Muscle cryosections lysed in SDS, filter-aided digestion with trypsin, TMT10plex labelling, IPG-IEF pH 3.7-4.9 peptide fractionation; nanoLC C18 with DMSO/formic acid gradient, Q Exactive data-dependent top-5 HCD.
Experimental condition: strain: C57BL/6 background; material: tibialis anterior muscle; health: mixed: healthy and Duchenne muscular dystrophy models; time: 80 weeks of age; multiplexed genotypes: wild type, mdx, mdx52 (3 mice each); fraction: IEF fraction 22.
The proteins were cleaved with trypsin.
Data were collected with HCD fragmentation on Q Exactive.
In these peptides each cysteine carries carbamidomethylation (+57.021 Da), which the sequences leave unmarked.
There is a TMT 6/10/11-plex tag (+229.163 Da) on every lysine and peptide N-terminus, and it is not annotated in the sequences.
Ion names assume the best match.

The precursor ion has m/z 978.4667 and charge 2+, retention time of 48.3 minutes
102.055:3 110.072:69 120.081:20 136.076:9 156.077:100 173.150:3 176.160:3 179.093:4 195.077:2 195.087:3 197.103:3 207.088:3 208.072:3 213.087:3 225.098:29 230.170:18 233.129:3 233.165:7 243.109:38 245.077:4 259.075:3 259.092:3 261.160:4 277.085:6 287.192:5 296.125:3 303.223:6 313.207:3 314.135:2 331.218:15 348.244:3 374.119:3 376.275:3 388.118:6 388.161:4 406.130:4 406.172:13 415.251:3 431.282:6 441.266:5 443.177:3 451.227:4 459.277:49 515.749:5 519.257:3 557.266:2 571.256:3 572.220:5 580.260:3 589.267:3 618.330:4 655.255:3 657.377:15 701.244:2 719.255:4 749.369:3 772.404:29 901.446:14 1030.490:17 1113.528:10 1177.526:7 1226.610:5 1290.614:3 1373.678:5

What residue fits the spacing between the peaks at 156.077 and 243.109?
Here the gap is 87.032, a match for serine (S) with its residue mass of 87.032.

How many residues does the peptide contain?
Its length is 14 residues.

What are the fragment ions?
immonium E 102.055; immonium H 110.072; immonium F 120.081; immonium Y 136.076; y(1) 156.077; y(2)-H2O 225.098; tag ion 230.170; internal LF-CO 233.165; y(2) 243.109; internal DE 245.077; internal EM[Oxidation]-H2O 259.075; internal EE 259.092; internal LF 261.160; internal EM[Oxidation] 277.085; internal PTD-H2O 296.125; a(1) 303.223; internal PTD 314.135; b(1) 331.218; internal DEE 374.119; internal EEM[Oxidation]-H2O 388.118; y(3)-H2O 388.161; internal EEM[Oxidation] 406.130; y(3) 406.172; a(2) 431.282; b(2)-H2O 441.266; internal PTDE 443.177; b(2) 459.277; y(4) 519.257; internal PTDEE 572.220; b(4) 657.377; internal PTDEEM[Oxidation] 719.255; b(5) 772.404; b(6) 901.446; b(7) 1030.490; b(8)-CH4SO 1113.528; b(8) 1177.526; b(9)-CH4SO 1226.610; b(9) 1290.614; b(10)-CH4SO 1373.678

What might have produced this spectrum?
TQPTDEEM[Oxidation]LFIYSH
Posterior probability: 0.99